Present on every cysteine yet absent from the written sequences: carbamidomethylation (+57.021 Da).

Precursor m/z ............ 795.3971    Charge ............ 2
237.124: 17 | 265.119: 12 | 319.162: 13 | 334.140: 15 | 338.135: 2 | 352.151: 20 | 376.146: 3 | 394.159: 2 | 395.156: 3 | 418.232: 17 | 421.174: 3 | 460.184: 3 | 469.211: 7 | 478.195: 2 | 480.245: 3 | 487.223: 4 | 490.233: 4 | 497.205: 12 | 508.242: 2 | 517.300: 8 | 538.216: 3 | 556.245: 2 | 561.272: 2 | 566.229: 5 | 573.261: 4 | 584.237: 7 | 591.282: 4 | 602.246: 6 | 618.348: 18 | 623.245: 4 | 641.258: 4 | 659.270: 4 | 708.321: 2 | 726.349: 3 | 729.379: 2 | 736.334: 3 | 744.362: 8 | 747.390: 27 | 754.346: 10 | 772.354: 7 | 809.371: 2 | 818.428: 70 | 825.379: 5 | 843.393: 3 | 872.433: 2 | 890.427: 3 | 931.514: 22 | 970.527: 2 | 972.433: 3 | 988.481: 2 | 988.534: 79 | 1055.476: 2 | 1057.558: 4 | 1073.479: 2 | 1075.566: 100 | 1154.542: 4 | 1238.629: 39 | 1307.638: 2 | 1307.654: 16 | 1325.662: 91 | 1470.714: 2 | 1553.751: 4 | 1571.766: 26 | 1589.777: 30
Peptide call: TYSYSGLAQ(+0.98)TVVDGK
How sure: secure, 99%
Mods: deamidation on Q9; Molecular formula: C70H108N16O26; Precursor error: +11.1 ppm; Backbone bonds with an ion: 11 of 14; Order taken from the database: T1-Y2, D13-K15
Peaks accounted for:
m/z 319.16: y3
m/z 418.23: y4
m/z 517.30: y5
m/z 618.35: y6
m/z 747.39: y7
m/z 818.43: y8
m/z 931.51: y9
m/z 988.53: y10
m/z 1075.57: y11
m/z 1238.63: y12
m/z 1325.66: y13
m/z 265.12: b2
m/z 352.15: b3
m/z 602.25: b5
m/z 659.27: b6
m/z 772.35: b7
m/z 843.39: b8
m/z 972.43: b9
m/z 1073.48: b10
m/z 729.38: y7-H2O
m/z 970.53: y10-H2O
m/z 1057.56: y11-H2O
m/z 1307.65: y13-H2O
m/z 1470.71: y14-H2O
m/z 334.14: b3-H2O
m/z 497.21: b4-H2O
m/z 584.24: b5-H2O
m/z 641.26: b6-H2O
m/z 754.35: b7-H2O
m/z 825.38: b8-H2O
m/z 1055.48: b10-H2O
m/z 1154.54: b11-H2O
m/z 237.12: a2
m/z 744.36: a7
m/z 1589.78: precursor
m/z 338.14: SYS internal
m/z 395.16: SYSG internal

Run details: The sample was sourced from Chryseobacterium nematophagum. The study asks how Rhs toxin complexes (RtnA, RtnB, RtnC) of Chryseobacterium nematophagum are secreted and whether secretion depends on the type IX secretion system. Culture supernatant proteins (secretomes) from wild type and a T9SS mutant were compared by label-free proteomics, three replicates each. Recorded for this sample: material: culture supernatant (secreted proteins); genotype: wild type; time: overnight culture; extract: TCA precipitation. Enzymatic digestion was performed using trypsin. Tandem mass spectra were obtained on timsTOF HT.